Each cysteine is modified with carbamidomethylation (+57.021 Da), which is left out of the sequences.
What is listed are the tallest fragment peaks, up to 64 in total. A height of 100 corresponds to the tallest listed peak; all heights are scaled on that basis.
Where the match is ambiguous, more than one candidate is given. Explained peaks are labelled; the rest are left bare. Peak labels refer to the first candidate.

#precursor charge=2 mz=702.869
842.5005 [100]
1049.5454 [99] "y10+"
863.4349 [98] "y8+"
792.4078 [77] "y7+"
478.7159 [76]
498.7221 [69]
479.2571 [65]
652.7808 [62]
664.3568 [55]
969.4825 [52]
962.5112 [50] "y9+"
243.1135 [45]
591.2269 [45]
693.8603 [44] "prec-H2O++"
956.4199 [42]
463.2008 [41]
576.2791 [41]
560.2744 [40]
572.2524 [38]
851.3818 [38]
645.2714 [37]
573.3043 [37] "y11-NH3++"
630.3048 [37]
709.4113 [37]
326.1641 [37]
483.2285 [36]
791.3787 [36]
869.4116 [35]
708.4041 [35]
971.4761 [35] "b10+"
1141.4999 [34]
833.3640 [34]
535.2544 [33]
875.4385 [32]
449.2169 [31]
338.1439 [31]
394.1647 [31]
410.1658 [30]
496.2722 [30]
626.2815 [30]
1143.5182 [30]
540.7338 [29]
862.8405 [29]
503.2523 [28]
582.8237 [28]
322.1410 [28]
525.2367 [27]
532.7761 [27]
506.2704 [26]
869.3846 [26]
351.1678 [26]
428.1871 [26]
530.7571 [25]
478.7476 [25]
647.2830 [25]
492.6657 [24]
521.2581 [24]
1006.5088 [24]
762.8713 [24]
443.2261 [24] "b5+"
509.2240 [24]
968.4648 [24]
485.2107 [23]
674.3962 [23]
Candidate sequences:
1. GANLSVAEQTVTSK, probable
Mods: none; Molecular formula: C58H101N17O23; Matched intensity: 19%; Backbone bonds with an ion: 5 of 13; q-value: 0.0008; Residues whose order the peaks leave open: G1-L4, E8-T10, V11-K14

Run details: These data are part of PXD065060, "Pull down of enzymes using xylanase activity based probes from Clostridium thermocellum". Taxonomy: Acetivibrio thermocellus DSM 2360. Experimental condition: strain: DSM 2360; material: secretome; medium: MTC medium with cellobiose. Proteolysis: trypsin. Instrument used: timsTOF HT.